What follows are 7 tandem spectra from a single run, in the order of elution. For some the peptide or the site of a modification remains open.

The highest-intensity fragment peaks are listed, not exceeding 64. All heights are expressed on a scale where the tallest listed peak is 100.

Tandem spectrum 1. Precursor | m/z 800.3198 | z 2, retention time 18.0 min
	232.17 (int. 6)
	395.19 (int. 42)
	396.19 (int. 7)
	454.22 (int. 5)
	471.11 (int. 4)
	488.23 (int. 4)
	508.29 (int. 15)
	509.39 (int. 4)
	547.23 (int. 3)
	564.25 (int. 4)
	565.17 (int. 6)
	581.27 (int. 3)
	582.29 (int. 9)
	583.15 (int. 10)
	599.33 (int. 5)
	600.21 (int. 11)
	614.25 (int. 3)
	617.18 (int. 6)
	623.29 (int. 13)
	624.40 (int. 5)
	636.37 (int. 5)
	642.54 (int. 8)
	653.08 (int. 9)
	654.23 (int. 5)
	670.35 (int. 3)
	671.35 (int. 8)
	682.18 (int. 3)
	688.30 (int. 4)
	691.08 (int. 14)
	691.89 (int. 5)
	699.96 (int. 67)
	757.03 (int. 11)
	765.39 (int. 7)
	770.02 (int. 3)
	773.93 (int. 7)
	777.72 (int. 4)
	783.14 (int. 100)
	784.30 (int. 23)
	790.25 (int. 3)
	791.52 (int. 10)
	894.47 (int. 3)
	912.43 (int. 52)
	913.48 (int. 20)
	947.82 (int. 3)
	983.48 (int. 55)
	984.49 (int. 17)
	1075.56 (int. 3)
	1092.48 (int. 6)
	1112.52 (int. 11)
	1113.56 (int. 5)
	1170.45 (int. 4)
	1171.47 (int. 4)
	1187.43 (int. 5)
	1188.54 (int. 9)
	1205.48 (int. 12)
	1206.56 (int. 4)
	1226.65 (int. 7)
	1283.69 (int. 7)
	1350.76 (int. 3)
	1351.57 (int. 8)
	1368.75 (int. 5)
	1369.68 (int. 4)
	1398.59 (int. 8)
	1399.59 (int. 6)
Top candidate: SNN[+0.9840]GNEAEC[+57.0215]DIYGR (prob. 98%)
Protein match: Uncharacterized protein (Tb08.30K1.710, Q57TT3); Stretches of unproven order: E8-C9, G13-R14
Explained peaks: 232.17 y2; 395.19 y3; 396.19 y3 13C; 471.11 b5-NH3; 488.23 b5; 508.29 y4; 509.39 y4 13C; 599.33 b6-H2O; 600.21 b6-NH3; 617.18 b6; 623.29 y5; 624.40 y5 13C; 642.54 y11++; 670.35 b7-H2O; 671.35 b7-NH3; 688.30 b7; 691.08 y12-H2O++; 699.96 y12++; 757.03 y13++; 765.39 y6-H2O; 791.52 precursor-H2O++; 894.47 y7-H2O; 912.43 y7; 913.48 y7 13C; 983.48 y8; 984.49 y8 13C; 1092.48 b10; 1112.52 y9; 1113.56 y9 13C; 1187.43 b11-H2O; 1188.54 b11-NH3; 1205.48 b11; 1206.56 b11 13C; 1226.65 y10; 1283.69 y11; 1351.57 b12-NH3; 1398.59 y12; 1399.59 y12 13C

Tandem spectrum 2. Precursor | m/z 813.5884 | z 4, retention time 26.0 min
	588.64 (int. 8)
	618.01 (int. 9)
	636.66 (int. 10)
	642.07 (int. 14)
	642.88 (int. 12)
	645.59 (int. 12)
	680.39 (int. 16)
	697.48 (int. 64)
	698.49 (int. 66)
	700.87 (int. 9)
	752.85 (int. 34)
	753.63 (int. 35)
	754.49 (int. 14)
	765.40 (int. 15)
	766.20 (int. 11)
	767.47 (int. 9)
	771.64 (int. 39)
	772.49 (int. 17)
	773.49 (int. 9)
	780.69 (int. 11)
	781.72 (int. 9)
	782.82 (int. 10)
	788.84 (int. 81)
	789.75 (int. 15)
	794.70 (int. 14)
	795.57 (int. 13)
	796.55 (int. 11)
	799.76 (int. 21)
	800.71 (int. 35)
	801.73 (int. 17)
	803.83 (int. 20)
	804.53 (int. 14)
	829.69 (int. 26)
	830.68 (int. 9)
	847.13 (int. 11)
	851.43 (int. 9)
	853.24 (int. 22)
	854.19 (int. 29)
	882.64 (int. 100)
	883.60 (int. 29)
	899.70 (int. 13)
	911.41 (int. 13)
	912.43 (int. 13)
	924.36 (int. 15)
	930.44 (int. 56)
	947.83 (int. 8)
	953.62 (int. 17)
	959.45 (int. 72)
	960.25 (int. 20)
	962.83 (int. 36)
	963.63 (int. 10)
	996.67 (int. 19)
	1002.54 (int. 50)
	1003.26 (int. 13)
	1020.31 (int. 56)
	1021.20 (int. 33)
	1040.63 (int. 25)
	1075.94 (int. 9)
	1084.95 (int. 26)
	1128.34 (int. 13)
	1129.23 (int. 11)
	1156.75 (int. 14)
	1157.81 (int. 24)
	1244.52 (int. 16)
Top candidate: MNESGSSASSGSEDC[+57.0215]GMASQ[+0.9840]HPLGAEELHMR isolated at M+1 (prob. 55%); MNESGSSASSGSEDC[+57.0215]GMASQHPLGAEELHMR isolated at M+2 (prob. 35%)
Protein match: Uncharacterized protein (Tb11.02.0320, Q386N8)
Explained peaks (best match): 752.85 y20+++; 753.63 y13++; 788.84 y14++; 800.71 y22+++; 851.43 b9; 882.64 y25+++ or y16++; 930.44 y27+++; 959.45 y28+++; 962.83 y17++; 1002.54 y29+++; 1020.31 y18++; 1084.95 y19++

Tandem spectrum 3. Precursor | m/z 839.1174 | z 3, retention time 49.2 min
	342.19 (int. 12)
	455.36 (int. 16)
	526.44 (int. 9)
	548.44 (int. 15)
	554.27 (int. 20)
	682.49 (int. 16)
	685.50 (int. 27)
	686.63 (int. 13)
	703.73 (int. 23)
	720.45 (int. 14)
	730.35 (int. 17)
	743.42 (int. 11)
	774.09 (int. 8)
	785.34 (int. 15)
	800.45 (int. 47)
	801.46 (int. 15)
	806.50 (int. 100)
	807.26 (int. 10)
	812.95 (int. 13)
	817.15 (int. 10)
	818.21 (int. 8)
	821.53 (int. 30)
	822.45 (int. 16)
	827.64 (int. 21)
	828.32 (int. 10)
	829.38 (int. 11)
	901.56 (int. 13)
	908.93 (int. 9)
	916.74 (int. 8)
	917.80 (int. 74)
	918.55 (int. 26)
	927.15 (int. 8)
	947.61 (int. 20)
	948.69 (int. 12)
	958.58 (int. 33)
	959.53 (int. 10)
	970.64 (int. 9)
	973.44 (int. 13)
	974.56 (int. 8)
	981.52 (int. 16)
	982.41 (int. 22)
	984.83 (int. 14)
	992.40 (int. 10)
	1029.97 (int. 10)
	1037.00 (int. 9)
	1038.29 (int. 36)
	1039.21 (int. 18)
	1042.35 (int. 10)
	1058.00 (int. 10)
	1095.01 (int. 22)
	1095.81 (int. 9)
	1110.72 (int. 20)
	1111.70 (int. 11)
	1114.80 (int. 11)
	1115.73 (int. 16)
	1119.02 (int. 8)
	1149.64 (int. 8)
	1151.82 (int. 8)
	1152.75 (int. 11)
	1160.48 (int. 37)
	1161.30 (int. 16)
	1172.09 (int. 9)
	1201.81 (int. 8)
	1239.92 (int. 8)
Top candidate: VPMLLKPQQGGQQYFN[+0.9840]HFLIR (prob. 98%)
Protein match: Uncharacterized protein (Tb10.406.0510, Q389T7); Stretches of unproven order: M3-L4, P7-G11, I20-R21
Explained peaks: 526.44 a5; 548.44 y4; 682.49 b6; 685.50 y5; 686.63 y5 13C; 703.73 b13++; 800.45 y6; 801.46 y6 13C; 806.50 y20+++; 917.80 y15++; 947.61 y7; 948.69 y7 13C; 981.52 y16++; 984.83 b17++; 1038.29 y17++; 1058.00 b18++; 1110.72 y8; 1111.70 y8 13C; 1114.80 b19++; 1149.64 b11; 1160.48 y19++

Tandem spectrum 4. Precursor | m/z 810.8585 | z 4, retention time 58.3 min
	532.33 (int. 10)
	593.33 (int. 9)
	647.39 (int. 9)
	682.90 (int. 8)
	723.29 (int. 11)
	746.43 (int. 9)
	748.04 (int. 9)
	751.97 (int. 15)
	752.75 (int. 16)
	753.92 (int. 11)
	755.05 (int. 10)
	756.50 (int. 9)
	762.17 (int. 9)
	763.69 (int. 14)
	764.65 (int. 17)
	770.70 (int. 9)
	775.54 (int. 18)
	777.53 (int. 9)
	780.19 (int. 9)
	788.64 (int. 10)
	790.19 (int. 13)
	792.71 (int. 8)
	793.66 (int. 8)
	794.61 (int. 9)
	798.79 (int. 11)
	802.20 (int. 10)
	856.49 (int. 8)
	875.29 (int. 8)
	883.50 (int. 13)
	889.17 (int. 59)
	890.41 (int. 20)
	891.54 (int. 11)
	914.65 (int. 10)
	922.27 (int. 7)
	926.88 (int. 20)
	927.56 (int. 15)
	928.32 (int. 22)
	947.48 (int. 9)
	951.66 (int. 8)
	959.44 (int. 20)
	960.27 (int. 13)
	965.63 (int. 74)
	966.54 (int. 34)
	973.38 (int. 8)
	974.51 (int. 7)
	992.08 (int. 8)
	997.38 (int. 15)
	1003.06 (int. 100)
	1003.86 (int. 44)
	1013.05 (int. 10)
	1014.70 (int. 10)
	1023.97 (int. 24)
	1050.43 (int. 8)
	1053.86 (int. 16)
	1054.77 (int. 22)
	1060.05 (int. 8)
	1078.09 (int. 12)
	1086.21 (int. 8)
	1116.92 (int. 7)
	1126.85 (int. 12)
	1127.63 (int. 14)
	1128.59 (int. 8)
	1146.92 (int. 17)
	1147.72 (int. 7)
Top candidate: SFIDNPYNPWKDNMDASYAVDGADGTVQK + a sodium ion in place of a proton (+21.982 Da) (site open) (prob. 90%)
Protein match: Large ribosomal subunit protein uL4m (Tb11.02.3810, Q385G8)
Explained peaks: 532.33 y5; 647.39 y6; 775.54 y8; 856.49 y23+++; 889.17 y24+++; 1003.06 y27+++

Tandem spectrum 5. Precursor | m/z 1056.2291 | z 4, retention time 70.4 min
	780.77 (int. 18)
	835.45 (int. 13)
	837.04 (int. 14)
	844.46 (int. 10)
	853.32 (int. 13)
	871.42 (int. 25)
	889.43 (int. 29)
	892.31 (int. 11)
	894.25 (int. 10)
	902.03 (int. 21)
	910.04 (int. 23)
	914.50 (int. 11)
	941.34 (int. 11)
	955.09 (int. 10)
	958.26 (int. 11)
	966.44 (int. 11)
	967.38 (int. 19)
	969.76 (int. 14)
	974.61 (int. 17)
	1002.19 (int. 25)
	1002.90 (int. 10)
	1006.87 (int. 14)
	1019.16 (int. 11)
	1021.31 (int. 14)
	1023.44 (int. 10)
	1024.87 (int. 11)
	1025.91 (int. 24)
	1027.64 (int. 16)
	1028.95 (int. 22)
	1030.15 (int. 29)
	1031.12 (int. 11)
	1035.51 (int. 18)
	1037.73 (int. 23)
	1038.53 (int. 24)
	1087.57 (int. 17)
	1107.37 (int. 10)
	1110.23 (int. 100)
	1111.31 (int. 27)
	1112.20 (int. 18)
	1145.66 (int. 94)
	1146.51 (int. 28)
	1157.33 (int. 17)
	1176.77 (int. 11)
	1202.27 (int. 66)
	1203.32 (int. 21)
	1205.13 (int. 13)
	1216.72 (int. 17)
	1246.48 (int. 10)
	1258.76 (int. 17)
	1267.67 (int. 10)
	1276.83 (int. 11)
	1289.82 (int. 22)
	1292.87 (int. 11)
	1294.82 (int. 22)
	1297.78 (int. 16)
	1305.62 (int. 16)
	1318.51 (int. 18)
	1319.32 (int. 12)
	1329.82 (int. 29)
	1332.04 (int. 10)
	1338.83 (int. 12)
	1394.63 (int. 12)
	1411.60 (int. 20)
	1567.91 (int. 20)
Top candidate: QLRDGGFDPTPDTYAALIAC[+57.0215]C[+57.0215]ASAQEPTMGFGFYHEAR isolated at M+1 (prob. 90%)
Protein match: Pentacotripeptide-repeat region of PRORP domain-containing protein (Tb10.389.0260, Q388S7); Stretches of unproven order: Q1-D8, P9-T10, P11-Y14, C20-A24, Q25-R38
Explained peaks: 889.43 b8; 910.04 b17++; 966.44 b18++; 1002.19 b19++; 1087.57 b10; 1110.23 y19++; 1145.66 y20++; 1202.27 y21++; 1258.76 y22++; 1276.83 b24++; 1329.82 y24++; 1394.63 y12-H2O; 1567.91 y28++

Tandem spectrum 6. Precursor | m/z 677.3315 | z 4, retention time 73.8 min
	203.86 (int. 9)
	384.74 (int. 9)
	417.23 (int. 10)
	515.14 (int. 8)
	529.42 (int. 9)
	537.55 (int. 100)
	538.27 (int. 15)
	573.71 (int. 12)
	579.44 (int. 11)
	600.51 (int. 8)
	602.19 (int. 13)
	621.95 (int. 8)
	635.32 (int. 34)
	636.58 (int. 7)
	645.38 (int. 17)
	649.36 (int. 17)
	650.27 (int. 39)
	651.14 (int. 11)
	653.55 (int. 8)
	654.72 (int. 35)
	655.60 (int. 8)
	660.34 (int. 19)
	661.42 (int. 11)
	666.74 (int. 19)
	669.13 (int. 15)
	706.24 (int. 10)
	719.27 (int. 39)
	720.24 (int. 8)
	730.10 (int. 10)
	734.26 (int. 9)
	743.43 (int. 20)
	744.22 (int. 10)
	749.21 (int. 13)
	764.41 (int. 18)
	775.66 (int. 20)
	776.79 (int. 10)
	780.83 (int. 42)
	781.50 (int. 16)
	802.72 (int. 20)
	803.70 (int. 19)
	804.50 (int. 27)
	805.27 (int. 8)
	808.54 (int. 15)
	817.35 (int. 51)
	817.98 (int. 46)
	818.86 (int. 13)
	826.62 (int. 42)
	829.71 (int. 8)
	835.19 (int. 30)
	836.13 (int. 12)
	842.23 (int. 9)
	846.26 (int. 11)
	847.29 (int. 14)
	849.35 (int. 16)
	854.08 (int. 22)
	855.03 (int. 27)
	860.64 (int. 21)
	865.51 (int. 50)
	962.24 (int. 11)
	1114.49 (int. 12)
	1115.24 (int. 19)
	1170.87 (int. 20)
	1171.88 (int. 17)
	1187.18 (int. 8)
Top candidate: LGMDAIEQC[+57.0215]TLFSELRPGGLLYGK, carrying a potassium ion in place of a proton (+37.956 Da) at an undetermined site (prob. 90%)
Protein match: Trans-sialidase (Tb09.211.4510, Q38D60)
Explained peaks: 417.23 b4; 537.55 y10++; 636.58 y12-H2O++; 645.38 y12++; 650.27 y6; 651.14 y6 13C; 719.27 y13++; 775.66 y14++; 802.72 y21+++; 804.50 y8; 808.54 b14-H2O++; 817.35 b14++; 846.26 y22+++; 1114.49 b20++; 1170.87 b21++

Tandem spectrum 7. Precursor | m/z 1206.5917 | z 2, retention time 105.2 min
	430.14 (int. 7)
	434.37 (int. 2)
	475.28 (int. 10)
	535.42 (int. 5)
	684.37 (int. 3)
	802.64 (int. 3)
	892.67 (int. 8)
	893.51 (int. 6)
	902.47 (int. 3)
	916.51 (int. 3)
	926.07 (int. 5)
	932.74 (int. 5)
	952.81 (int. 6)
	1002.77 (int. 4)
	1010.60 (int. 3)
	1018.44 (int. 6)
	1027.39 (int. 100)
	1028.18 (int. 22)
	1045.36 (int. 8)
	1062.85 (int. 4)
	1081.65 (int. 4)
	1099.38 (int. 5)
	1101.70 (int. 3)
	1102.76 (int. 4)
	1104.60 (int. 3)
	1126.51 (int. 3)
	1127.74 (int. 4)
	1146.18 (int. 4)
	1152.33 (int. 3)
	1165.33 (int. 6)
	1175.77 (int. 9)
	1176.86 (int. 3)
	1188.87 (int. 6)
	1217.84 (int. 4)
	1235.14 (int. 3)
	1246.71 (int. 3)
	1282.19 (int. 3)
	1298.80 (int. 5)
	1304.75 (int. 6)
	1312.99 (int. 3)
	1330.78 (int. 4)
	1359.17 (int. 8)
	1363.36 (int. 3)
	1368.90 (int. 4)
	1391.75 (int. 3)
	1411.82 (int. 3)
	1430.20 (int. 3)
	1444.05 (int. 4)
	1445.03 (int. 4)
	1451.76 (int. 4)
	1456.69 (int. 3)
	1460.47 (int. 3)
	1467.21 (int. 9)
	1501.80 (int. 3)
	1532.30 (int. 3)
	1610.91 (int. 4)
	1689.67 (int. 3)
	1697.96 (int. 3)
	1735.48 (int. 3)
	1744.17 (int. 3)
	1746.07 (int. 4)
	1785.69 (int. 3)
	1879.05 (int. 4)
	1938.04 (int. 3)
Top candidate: SEAAPPDNWLNDVAEDIVAAVSK isolated at M+1 (prob. 75%)
Explained peaks: 475.28 y5; 535.42 b6-H2O; 802.64 y8; 1002.77 y10; 1027.39 y19++; 1062.85 y20++; 1081.65 b10; 1101.70 y11; 1330.78 y13; 1391.75 b13-H2O; 1444.05 y14; 1445.03 y14 13C; 1744.17 y16; 1938.04 y18-H2O

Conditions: The sample analysed here came from Trypanosoma brucei brucei TREU927. Reduction (TCEP), alkylation (iodoacetamide), Lys-C and trypsin digestion, Sep-Pak tC18 cleanup; LC-MS/MS on LTQ Orbitrap Elite, 120,000 resolution MS1, ion trap fragmentation. The sample: strain: TREU927; material: affinity-purified mitoribosomal small subunit assembly intermediate. The protease used was trypsin. MS/MS acquired on LTQ Orbitrap Elite. Fragment masses are of low resolution, good to about 0.5 m/z.